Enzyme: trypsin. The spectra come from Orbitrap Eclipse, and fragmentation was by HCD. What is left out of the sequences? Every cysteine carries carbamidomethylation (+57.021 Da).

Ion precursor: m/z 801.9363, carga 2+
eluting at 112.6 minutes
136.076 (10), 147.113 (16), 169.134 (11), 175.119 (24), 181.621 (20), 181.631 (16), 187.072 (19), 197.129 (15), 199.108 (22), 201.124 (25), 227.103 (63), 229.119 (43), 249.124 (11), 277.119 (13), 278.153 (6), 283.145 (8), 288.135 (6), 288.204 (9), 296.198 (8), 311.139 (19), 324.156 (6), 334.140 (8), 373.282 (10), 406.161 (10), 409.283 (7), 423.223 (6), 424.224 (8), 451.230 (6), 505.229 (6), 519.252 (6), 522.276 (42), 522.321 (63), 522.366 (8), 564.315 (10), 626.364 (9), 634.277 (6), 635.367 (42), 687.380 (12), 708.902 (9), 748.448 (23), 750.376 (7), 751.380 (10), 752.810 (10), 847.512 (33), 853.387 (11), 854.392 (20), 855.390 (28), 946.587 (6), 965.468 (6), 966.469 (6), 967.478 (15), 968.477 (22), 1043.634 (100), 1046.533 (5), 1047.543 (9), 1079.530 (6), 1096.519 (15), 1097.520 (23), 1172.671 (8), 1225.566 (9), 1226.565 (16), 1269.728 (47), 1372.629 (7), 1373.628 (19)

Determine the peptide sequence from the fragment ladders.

The precursor ion (m/z 801.9363, charge 2+) has a neutral mass of 1601.858 Da.

In the y series, reading runs from the C-terminus and begins at water plus a proton (19.018):
y1 147.113: +128.095 = K
y2 278.153: +131.040 = M
y4 522.276: +244.123 = a gap consistent with F + P, or L/I + M
y6 748.448: +226.172 = possibly L/I + L/I
y7 847.512: +99.064 = V
y8 946.587: +99.075 = V
y9 1043.634: +97.047 = P
y10 1172.671: +129.037 = E
y11 1269.728: +97.057 = P
Step from the last y ion to MH+: 333.14 = a gap consistent with F + W

b ladder, starting at 1.007 for a proton, read from the N-terminus:
b? 187.072: +186.065 = a gap consistent with W, or A + D, or E + G
b? 334.140: +147.068 = F

Result: <gap 186.065>FPEPVV<gap 226.172><gap 244.123>MK, incomplete where a mass is shown.

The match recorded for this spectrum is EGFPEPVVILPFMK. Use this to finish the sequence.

The gap of 186.065 is EG, calculated 186.064.
The gap of 226.172 is IL, calculated 226.168.
The gap of 244.123 is PF, calculated 244.121.
Its calculated mass is 1601.853 Da, and the precursor gives 1601.858.

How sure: near certain
What each peak is:
* 147.113 = y1
* 187.072 = b2
* 278.153 = y2
* 296.198 = internal-PVV
* 324.156 = internal-PEP
* 334.140 = b3
* 409.283 = internal-PVVI
* 423.223 = internal-PEPV
* 522.276 = y4
* 522.321 = y9^2+
* 522.366 = internal-PVVIL
* 626.364 = y11-18^2+
* 708.902 = y12^2+
* 748.448 = y6
* 847.512 = y7
* 946.587 = y8
* 1043.634 = y9
* 1172.671 = y10
* 1269.728 = y11